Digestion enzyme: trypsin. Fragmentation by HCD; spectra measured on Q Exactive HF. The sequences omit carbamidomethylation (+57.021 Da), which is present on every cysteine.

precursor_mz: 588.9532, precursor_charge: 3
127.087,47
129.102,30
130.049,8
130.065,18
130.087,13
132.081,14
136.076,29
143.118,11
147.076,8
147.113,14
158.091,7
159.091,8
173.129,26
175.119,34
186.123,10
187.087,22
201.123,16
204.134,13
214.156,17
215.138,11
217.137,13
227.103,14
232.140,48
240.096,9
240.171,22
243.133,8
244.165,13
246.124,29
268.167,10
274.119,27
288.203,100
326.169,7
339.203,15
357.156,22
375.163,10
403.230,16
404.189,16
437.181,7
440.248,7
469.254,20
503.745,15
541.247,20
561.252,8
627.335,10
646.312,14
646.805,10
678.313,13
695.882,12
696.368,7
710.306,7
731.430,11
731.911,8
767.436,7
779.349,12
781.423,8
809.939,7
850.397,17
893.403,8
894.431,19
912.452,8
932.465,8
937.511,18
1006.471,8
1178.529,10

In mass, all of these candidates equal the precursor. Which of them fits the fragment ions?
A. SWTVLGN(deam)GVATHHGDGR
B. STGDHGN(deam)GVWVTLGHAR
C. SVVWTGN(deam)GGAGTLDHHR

A, peptide SWTVLGN(deam)GVATHHGDGR.

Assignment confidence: very strong, 99%
Fragment assignments: 158.091 y1-NH3, 159.091 imm. W, 175.119 y1, 232.140 y2, 246.124 a2, 274.119 b2, 357.156 b3-H2O, 375.163 b3, 404.189 y4, 503.745 y10 2+, 541.247 y5, 561.252 y11 2+, 646.312 y13 2+, 678.313 y6, 779.349 y7, 850.397 y8, 1006.471 y10, 1178.529 y12